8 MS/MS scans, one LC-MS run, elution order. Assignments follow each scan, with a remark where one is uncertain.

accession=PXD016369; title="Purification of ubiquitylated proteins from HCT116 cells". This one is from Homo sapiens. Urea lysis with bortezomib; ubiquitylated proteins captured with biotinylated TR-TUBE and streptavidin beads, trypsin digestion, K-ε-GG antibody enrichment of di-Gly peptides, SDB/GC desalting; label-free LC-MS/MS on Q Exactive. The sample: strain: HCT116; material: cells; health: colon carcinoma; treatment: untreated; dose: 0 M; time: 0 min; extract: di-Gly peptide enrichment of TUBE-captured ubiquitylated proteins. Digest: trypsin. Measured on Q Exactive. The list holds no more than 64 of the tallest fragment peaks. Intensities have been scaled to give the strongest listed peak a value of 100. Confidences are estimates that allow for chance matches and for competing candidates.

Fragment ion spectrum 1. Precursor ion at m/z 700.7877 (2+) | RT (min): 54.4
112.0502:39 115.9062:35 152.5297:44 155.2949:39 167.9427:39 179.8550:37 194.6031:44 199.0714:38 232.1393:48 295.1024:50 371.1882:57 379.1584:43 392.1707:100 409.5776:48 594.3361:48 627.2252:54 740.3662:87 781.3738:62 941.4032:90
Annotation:
  232.1393 y2 +GR
  392.1707 y3 +C[Carbamidomethyl]
  781.3738 y5 +FK[GG]
  941.4032 y6 +C[Carbamidomethyl]
  199.0714 b2-H2O
Candidates: {"[Acetyl]-SSNEC[Carbamidomethyl]FK[GG]C[Carbamidomethyl]GR": "90%"}
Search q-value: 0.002

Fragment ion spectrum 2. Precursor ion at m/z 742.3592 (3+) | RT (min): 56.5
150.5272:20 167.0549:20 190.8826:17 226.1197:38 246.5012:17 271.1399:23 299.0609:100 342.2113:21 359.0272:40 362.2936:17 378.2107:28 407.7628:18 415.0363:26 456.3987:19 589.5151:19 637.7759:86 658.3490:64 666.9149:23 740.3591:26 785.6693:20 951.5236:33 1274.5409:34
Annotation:
  1274.5409 y12
  637.7759 y12²⁺
  342.2113 b2 +VK[GG]
  658.3490 b5 +TSQ
  378.2107 b6²⁺ +P
  951.5236 b8 +PV
Candidates: {"VK[GG]TSQPPVPQGEAEEDSQGK": "60%"}

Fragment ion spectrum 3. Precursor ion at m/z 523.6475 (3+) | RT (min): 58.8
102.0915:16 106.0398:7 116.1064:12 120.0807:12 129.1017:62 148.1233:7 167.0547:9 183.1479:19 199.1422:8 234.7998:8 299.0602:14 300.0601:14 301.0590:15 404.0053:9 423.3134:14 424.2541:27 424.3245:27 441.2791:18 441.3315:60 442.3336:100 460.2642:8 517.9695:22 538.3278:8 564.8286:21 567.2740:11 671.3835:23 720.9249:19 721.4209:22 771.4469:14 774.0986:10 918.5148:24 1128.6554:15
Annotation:
  771.4469 y5
  918.5148 y6 +F
  1128.6554 y8 +PL
  564.8286 y8²⁺
  671.3835 y10²⁺ +VN
  720.9249 y11²⁺ +V
  441.2791 b4
  538.3278 b5 +P
  129.1017 y1-H2O
  424.2541 b4-NH3
  517.9695 precursor-NH3³⁺
  120.0807 Imm-F
  721.4209 y11²⁺ iso1
Candidates: {"KVVNPLFEK[GG]RPK": "90%", "KVVNPLFEKRPK[GG]": "5%"}
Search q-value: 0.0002

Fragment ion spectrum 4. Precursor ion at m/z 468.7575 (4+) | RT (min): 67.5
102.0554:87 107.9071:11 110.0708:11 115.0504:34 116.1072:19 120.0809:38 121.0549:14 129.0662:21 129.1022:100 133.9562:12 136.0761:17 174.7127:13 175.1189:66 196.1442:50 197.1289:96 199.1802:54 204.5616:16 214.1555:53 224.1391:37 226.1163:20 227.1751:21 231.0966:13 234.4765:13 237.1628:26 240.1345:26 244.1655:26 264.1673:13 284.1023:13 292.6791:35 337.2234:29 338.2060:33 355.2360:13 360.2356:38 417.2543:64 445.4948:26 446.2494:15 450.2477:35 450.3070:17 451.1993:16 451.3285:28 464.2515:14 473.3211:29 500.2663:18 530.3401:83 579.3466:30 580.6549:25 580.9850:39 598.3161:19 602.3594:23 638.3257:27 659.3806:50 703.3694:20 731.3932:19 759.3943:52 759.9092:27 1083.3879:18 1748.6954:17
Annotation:
  175.1189 y1 +R
  417.2543 y2 +K[GG]
  530.3401 y3 +L
  659.3806 y4 +E
  638.3257 y9²⁺
  759.3943 y11²⁺ +LE
  355.2360 b3 +QII
  224.1391 b2-H2O
  337.2234 b3-H2O
  338.2060 b3-NH3
  450.3070 b4-H2O
  579.3466 b5-H2O
  598.3161 b10-H2O²⁺
  214.1555 a2
  464.2515 precursor-H2O⁴⁺
  102.0554 Imm-E
Candidates: {"QIILEKEETEELK[GG]R": "90%"}
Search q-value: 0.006

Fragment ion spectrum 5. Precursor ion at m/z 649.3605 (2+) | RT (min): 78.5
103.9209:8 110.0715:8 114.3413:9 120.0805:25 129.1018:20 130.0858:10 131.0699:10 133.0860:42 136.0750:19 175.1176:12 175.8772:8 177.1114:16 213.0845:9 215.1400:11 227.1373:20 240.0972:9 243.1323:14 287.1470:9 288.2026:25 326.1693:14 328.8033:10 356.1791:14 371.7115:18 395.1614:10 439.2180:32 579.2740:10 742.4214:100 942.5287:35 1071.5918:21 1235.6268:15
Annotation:
  175.1176 y1 +R
  288.2026 y2 +L
  742.4214 y5 +PK[GG]D
  371.7115 y5²⁺
  942.5287 y7 +TV
  227.1373 b2 +[Acetyl]-AL
  356.1791 b3 +E
  439.2180 b4-H2O
  243.1323 internal-LE
Candidates: {"[Acetyl]-ALETVPK[GG]DLR": "99%"}
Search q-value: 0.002

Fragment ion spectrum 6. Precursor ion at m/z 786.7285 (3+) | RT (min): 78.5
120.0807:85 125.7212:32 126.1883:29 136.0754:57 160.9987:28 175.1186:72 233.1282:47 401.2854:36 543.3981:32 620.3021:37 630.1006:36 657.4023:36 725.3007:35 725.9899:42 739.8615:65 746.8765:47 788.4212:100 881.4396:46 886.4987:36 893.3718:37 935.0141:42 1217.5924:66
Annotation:
  175.1186 y1 +R
  401.2854 y3 +II
  657.4023 y5 +QQ
  886.4987 y7 +TQ
  1217.5924 y10 +SED
  881.4396 b6
  120.0807 Imm-F
  136.0754 Imm-Y
Candidates: {"LSK[GG]FYQPYSEDTQQQIIR": "90%"}
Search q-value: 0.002

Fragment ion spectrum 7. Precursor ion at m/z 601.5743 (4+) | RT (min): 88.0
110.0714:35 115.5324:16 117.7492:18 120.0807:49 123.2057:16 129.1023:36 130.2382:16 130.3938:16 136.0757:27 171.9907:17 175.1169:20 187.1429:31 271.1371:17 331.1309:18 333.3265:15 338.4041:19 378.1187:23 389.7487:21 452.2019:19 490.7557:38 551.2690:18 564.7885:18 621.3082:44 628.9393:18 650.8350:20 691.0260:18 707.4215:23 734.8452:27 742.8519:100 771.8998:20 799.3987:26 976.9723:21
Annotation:
  175.1169 y1 +R
  490.7557 y8²⁺
  621.3082 y10²⁺ +NF
  742.8519 y12²⁺ +NE
  799.3987 y13²⁺ +I
  707.4215 b6
  110.0714 Imm-H
  120.0807 Imm-F
Candidates: {"TKHLLNVINENFGTLAFC[Carbamidomethyl]RR": "90%"}
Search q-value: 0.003

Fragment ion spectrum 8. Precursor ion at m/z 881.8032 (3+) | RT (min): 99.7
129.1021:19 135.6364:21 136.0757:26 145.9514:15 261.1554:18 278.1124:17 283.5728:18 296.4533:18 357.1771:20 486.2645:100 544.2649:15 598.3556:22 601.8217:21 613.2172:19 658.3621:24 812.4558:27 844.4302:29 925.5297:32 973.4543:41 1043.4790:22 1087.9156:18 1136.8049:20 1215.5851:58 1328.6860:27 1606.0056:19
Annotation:
  261.1554 y2 +NK
  486.2645 y4 +PQ
  973.4543 y8
  1215.5851 y9 +K[GG]
  1328.6860 y10 +L
  812.4558 b7
  925.5297 b8 +I
  601.8217 b10²⁺ +YN
  658.3621 b11²⁺ +L
  129.1021 y1-H2O
  278.1124 internal-YN
  357.1771 internal-DQL
  598.3556 internal-LLK[GG]E
  136.0757 Imm-Y
Candidates: {"[Acetyl]-ATLKDQLIYNLLK[GG]EEQTPQNK": "90%"}
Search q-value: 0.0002